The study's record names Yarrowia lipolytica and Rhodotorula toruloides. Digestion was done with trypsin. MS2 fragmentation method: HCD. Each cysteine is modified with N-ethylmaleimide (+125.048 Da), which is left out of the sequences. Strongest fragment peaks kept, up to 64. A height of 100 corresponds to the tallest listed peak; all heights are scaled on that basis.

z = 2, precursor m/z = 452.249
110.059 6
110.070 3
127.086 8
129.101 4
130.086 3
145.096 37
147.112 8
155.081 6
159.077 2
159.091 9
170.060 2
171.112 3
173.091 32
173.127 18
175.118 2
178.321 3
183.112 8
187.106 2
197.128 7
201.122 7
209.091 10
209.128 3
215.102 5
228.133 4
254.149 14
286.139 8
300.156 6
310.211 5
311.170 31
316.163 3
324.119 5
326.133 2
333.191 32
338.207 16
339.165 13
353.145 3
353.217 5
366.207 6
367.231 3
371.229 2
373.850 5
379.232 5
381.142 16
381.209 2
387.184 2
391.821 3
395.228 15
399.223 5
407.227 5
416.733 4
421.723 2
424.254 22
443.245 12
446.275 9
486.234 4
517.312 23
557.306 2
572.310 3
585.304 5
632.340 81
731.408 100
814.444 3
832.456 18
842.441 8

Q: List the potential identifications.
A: ATVDALWK
Probability: 99%

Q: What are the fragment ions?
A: 731.408: y6, 632.340: y5, 145.096: a2, 333.191: y2, 173.091: b2, 517.312: y4, 173.127: internal TV-CO, 832.456: y7, 254.149: b3-H2O, 443.245: parent-H2O²⁺, 159.091: W immonium, 446.275: y3, 286.139: internal VDA, 147.112: y1, 183.112: internal TV-H2O, 201.122: internal TV, 300.156: internal DAL, 366.207: y6²⁺, 155.081: b2-H2O, 215.102: internal VD, 399.223: internal VDAL, 486.234: internal DALW, 416.733: y7²⁺, 129.101: y1-H2O, 814.444: y7-H2O, 316.163: y2-NH3, 130.086: y1-NH3, 187.106: internal VD-CO, 387.184: b4